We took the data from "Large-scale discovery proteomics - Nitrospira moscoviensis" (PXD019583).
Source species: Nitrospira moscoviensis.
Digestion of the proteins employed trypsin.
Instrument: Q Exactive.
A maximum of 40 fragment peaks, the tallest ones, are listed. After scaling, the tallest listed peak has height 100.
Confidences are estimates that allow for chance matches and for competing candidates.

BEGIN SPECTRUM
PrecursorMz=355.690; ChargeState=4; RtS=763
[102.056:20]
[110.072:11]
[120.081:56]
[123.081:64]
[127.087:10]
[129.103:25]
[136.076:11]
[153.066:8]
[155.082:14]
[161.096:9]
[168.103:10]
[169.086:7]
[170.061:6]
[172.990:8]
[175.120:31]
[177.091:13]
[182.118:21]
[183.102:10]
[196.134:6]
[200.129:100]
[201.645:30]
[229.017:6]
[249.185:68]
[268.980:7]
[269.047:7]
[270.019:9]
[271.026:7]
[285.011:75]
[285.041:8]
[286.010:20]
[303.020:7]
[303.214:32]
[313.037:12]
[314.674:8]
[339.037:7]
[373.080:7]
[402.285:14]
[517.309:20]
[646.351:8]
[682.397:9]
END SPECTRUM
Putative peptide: NVRQEFEDVKR, 99%
Modifications: none
Monoisotopic mass: 1418.7266 Da
Matched intensity: 27%
Bonds covered: 5 of 10
Protein match: Uncharacterized protein (NITMOv2_0954, A0A0K2G8V4)
Location: 108-118
Measured neutral mass: 1418.731 Da
Stretches of unproven order: N1-F6
Matched peaks:
  102.056 imm(E)
  120.081 imm(F)
  175.120 y1
  201.645 y3²⁺
  303.214 y2
  314.674 y5-H2O²⁺
  402.285 y3
  517.309 y4
  646.351 y5